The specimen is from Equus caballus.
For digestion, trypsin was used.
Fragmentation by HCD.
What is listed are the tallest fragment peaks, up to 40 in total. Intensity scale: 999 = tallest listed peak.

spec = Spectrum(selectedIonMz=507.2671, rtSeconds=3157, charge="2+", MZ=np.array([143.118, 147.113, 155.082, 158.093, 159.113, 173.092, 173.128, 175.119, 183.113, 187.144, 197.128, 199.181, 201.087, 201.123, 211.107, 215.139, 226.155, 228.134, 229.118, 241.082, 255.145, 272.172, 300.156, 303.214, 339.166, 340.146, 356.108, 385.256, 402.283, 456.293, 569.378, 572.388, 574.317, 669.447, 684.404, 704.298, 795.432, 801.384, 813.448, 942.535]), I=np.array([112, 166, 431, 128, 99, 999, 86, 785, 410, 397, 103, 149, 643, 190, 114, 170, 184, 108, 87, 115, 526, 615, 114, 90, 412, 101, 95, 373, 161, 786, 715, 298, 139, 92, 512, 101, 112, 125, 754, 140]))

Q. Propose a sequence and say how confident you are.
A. AEEDLALPR [0.99]

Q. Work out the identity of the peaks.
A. 173.092 (a2+); 456.293 (y4+); 175.119 (y1+); 813.448 (y7+); 569.378 (y5+); 201.087 (b2+); 272.172 (y2+); 255.145 (y2-NH3+); 684.404 (y6+); 385.256 (y3+); 201.123 (internal DL-CO); 158.093 (y1-NH3+); 300.156 (internal DLA); 795.432 (y7-H2O+); 229.118 (internal DL)